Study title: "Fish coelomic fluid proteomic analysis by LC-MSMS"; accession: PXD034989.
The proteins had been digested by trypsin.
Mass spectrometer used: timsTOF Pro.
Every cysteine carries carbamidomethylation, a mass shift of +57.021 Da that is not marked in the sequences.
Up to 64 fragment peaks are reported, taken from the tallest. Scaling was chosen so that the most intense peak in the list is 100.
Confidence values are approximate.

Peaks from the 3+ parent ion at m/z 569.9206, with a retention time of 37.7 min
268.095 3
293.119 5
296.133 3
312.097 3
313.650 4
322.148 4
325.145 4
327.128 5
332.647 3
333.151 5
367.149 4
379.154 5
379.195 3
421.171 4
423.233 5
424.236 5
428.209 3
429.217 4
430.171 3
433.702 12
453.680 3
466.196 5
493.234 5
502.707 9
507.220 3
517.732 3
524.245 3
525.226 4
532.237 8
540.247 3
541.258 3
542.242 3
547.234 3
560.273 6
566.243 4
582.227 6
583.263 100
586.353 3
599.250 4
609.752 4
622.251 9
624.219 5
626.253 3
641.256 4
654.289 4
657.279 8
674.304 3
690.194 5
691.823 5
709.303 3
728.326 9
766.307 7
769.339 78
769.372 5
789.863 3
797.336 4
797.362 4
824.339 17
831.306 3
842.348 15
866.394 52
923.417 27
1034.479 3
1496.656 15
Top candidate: NPDKSDQGPWCFTR
Estimated probability: 99%
Alternative assignments: none
Modifications: only the fixed ones | Elemental formula: C73H106N22O24S | Bonds covered: 9 of 13
Peak labels: 327.128 b3, 423.233 y3, 428.209 internal PDKS, 433.702 y6++, 517.732 y8-NH3++, 524.245 b5-H2O, 525.226 b5-NH3, 566.243 y4-NH3, 583.263 y4, 657.279 b6, 769.339 y5, 797.362 y13++, 824.339 b8-H2O, 842.348 b8, 866.394 y6, 923.417 y7, 1496.656 y12